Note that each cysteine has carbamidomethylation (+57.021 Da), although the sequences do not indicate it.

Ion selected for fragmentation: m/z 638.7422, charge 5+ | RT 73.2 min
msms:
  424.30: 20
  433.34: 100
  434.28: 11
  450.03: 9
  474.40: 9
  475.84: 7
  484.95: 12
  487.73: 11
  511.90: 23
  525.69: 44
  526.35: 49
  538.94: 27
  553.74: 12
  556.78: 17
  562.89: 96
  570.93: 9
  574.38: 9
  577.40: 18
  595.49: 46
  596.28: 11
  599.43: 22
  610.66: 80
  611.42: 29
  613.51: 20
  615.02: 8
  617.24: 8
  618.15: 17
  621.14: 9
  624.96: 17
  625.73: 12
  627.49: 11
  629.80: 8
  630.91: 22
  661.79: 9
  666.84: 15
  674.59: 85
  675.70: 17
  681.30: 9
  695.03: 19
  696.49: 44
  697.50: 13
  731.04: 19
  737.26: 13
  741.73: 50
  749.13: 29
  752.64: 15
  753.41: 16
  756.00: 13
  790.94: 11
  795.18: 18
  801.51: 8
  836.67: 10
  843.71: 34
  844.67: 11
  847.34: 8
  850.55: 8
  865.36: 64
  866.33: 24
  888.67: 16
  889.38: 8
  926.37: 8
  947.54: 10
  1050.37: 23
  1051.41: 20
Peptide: none found
Precursor neutral mass: 3188.675 Da

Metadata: Digestion protease: trypsin. Tandem mass spectra were obtained by CID. Expect fragment mass errors of up to 0.5 m/z.